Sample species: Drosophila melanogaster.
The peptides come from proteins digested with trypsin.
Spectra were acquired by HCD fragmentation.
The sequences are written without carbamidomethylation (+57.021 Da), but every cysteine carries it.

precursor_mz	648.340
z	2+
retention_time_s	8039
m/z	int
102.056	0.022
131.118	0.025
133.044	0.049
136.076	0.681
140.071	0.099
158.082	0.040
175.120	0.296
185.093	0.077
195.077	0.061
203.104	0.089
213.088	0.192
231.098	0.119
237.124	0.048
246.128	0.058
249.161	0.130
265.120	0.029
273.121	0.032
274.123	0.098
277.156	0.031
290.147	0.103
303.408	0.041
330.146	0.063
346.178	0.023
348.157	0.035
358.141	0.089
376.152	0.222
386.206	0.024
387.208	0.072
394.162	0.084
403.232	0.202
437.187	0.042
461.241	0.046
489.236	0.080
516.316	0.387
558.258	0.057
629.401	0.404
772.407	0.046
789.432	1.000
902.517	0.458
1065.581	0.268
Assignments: y1 +R (175.12), y2 +D (290.15), y3 +L (403.23), y4 +L (516.32), y5 +I (629.40), y6 +C (789.43), y7 +L (902.52), y8 +Y (1065.58), b2 +ET (231.10), b3 +Y (394.16), y2-NH3 (273.12), y3-NH3 (386.21), y6-NH3 (772.41), b2-H2O (213.09), b3-H2O (376.15), b4-H2O (489.24), a1 (102.06), a2 (203.10), internal TY-CO (237.12), internal LC-CO (246.13), internal YL-CO (249.16), internal TY (265.12), internal LC (274.12), internal YL (277.16), internal LCI (387.21), internal YLC (437.19), C(cam) immonium (133.04), Y immonium (136.08)
Shortlist:
- ETYLCILLDR 0.99
Mods: only the fixed ones; Molecular formula: C57H94N14O18S; Theoretical neutral mass: 1294.6591 Da; Cleavages seen: 8 of 9; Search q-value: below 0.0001; Residues the ladder does not order: E1-T2